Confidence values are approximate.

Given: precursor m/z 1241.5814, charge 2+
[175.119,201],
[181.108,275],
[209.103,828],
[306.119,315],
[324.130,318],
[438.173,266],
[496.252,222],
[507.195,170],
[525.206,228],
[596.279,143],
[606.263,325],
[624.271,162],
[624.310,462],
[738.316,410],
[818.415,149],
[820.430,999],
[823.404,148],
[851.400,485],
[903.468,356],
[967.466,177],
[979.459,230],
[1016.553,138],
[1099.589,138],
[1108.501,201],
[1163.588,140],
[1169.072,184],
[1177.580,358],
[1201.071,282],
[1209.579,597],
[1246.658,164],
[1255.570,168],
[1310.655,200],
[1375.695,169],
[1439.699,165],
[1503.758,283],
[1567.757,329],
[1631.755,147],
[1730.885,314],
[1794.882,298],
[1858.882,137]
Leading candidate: HADNSVNIQEFM[+15.9949]IM[+15.9949]PVGASSFR
Conf.: confident
Modified residues: oxidation on M12 and oxidation on M14 | Calculated monoisotopic mass: 2481.1417 Da | Precursor mass error: +2.6 ppm | Intensity explained: 81% | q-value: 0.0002 | Residues whose order the peaks leave open: H1-A2, M12-I13, P15-V16, G17-A18, S19-F21
Fragment ions:
820.430 y8
209.103 b2
1209.579 y11-H2O
851.400 b8
624.310 y6
738.316 b7
903.468 y9-CH4SO
1567.757 y14-CH4SO
606.263 b6-H2O
324.130 b3
306.119 b3-H2O
1794.882 y16-CH4SO
181.108 a2
438.173 b4
979.459 b9
525.206 b5
496.252 y4
1108.501 b10
175.119 y1
1310.655 y12-CH4SO
967.466 y9
507.195 b5-H2O
1255.570 b11
1439.699 y13-CH4SO
624.271 b6
823.404 a8
1631.755 y14
596.279 a6
1163.588 y11-CH4SO
1016.553 y10-CH4SO

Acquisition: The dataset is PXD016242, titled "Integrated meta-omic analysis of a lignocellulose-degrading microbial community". Conditions of this sample: organism: SEM1b microbial consortium (Ruminiclostridium thermocellum, Coprothermobacter proteolyticus, Methanothermobacter thermautotrophicus and others); material: cells from culture; medium: spruce cellulose medium; time: 23 h. The protease here was trypsin. The instrument was Q Exactive, and the fragmentation method was HCD.